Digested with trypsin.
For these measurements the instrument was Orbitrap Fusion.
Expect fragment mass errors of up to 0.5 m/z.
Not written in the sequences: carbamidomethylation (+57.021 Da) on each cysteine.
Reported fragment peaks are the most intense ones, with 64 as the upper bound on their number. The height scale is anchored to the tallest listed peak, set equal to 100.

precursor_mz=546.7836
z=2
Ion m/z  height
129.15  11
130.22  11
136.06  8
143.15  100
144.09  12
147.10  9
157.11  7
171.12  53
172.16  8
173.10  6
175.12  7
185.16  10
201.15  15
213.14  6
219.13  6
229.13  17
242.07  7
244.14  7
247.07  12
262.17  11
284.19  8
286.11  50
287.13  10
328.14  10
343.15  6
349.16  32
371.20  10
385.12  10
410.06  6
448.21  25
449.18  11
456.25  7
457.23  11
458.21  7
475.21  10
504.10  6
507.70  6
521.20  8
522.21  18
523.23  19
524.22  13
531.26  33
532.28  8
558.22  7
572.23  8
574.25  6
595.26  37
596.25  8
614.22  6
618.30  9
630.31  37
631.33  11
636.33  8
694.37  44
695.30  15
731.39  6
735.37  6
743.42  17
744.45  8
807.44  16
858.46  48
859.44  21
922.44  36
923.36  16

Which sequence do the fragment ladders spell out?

The precursor is at m/z 546.7836, its charge is 2+, and its neutral mass is 1091.553 Da.

Stepping through the y ions from the C-terminus, beginning from water plus a proton (19.018):
y1 147.10: +128.08 = K/Q
y2 262.17: +115.07 = D
y3 349.16: +86.99 = S
y4 448.21: +99.05 = V
y5 595.26: +147.05 = maybe F, or M(+15.99)
y6 694.37: +99.11 = V
y7 807.44: +113.07 = L/I
y8 922.44: +115.00 = D
Last y ion to whole peptide (MH+): 170.12 = a gap that may be A + V, or G + L/I (this step gives no order)

With a proton (1.007) as the starting point, the b ladder from the N-terminus reads:
b2 171.12: +170.11 = a gap that may be A + V, or G + L/I (this step gives no order)
b3 286.11: +114.99 = D

From these steps alone: [gap 170.11]DLV[gap 147.05]VSD(K/Q). Read L as L or I.

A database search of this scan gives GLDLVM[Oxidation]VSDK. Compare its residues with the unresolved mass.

- GL: calculated 170.106, observed 170.11
- M[Oxidation]: calculated 147.035, observed 147.05
Its calculated mass is 1091.553 Da, and the precursor gives 1091.553.

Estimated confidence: almost certain, 99%
Ions assigned:
147.10 y1
262.17 y2
349.16 y3
448.21 y4
595.26 y5
694.37 y6
807.44 y7
922.44 y8
171.12 b2
286.11 b3
129.15 y1-18
244.14 y2-18
143.15 a2
371.20 a4
596.25 y5 M+1
695.30 y6 M+1
923.36 y8 M+1